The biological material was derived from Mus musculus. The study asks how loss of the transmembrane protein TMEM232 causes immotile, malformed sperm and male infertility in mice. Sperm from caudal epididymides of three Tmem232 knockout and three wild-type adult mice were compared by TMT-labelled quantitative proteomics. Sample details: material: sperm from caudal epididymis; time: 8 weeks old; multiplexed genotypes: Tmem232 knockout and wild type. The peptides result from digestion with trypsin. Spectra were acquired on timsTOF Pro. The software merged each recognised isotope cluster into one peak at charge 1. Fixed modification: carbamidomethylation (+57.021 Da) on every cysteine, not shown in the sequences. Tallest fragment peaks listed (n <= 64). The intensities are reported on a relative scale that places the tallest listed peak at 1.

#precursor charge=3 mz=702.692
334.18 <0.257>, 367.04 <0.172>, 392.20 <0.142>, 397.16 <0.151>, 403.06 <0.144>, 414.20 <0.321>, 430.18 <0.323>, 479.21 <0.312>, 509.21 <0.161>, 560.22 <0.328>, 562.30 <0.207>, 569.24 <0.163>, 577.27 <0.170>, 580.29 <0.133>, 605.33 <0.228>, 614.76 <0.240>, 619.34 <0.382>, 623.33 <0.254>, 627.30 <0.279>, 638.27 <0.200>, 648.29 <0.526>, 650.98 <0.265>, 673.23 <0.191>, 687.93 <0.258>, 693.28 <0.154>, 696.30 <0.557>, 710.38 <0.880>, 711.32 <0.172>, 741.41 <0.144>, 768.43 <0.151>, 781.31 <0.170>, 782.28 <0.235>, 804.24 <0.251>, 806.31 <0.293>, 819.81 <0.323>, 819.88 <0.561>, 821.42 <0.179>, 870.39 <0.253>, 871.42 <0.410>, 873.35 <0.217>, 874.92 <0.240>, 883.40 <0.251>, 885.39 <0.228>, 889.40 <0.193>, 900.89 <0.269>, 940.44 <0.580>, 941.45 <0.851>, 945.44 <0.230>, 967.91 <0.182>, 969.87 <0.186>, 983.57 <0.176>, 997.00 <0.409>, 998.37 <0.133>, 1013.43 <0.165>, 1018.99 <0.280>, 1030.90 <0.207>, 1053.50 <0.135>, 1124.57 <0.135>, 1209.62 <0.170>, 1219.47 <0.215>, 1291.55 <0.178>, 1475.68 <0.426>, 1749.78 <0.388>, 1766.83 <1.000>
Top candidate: LLIQYHEPELCSFLDTK, probability 99%
Modified residues: only the fixed ones
Formula: C96H148N22O29S
Explained intensity: 33%
Cleavages seen: 10 of 16
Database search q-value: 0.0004
Protein match: TBC1 domain family member 23 (Tbc1d23, Q8K0F1)
Measured neutral mass: 2105.054 Da
Stretches of unproven order: E7-E9, F13-K17
Explained peaks:
b_9++	562.30
y_5-H2O	605.33
y_5	623.33
y_15+++	627.30
y_6	710.38
b_6	768.43
y_13++	819.88
y_7	870.39
y_14-H2O++	874.92
y_15++	940.44
y_16++	997.00
y_12	1475.68
y_14-NH3	1749.78
y_14	1766.83